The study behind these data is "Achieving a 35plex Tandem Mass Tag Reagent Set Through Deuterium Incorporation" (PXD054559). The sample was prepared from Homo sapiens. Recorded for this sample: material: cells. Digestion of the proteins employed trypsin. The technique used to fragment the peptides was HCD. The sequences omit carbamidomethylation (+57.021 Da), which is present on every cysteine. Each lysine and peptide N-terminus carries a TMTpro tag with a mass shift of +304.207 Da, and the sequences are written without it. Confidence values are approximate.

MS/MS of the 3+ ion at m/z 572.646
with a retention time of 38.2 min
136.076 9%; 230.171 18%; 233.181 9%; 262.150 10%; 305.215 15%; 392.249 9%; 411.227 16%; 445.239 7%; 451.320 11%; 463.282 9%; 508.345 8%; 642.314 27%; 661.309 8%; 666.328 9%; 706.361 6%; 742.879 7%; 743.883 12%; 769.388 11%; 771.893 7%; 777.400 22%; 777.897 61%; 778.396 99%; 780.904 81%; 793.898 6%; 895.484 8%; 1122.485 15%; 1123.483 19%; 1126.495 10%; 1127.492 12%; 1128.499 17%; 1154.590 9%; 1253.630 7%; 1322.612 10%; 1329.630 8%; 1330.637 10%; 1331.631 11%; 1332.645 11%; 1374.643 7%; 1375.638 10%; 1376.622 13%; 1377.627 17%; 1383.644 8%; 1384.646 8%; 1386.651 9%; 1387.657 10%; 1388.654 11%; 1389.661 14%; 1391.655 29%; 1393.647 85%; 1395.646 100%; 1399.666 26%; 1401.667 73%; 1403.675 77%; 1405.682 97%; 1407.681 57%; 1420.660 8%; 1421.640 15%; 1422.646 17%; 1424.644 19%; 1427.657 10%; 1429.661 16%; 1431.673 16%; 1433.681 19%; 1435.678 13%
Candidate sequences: unidentified
Measured neutral mass: 1714.916 Da